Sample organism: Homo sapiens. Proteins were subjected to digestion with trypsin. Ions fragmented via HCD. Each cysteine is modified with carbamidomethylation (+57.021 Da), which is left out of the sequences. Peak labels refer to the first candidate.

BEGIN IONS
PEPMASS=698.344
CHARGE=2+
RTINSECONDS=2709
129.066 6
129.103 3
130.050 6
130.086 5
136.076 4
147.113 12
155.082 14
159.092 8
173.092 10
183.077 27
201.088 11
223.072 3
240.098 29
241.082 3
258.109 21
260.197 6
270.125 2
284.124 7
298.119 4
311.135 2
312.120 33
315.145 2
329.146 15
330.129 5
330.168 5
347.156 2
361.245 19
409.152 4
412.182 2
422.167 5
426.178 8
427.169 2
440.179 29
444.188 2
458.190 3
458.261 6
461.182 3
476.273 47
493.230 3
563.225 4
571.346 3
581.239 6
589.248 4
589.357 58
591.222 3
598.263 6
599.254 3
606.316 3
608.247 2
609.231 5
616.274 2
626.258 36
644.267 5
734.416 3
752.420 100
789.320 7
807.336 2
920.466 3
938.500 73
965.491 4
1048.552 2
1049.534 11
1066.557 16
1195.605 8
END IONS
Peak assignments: 129.103 = y1-H2O | 130.086 = y1-NH3 | 136.076 = Y immonium | 147.113 = y1 | 159.092 = W immonium | 173.092 = a2 | 183.077 = b2-H2O | 201.088 = b2 | 240.098 = internal EQ-H2O | 258.109 = internal EQ | 260.197 = y2 | 311.135 = internal AEQ-H2O | 312.120 = b3-H2O | 315.145 = internal QW | 329.146 = internal AEQ | 330.129 = b3 | 330.168 = internal LDT | 361.245 = y3 | 426.178 = internal EQW-H2O | 440.179 = b4-H2O | 444.188 = internal EQW | 458.190 = b4 | 458.261 = y4-H2O | 476.273 = y4 | 493.230 = internal YLDT | 571.346 = y5-H2O | 589.357 = y5 | 616.274 = a5 | 626.258 = b5-H2O | 644.267 = b5 | 734.416 = y6-H2O | 752.420 = y6 | 789.320 = b6-H2O | 807.336 = b6 | 938.500 = y7 | 1048.552 = y8-H2O | 1049.534 = y8-NH3 | 1066.557 = y8 | 1195.605 = y9
Top hit: EAEQWYLDTLK
P(correct): 99%
Theoretical neutral mass: 1394.6718 Da | Matched intensity: 86% | Species: Homo sapiens | Measured neutral mass: 1394.673 Da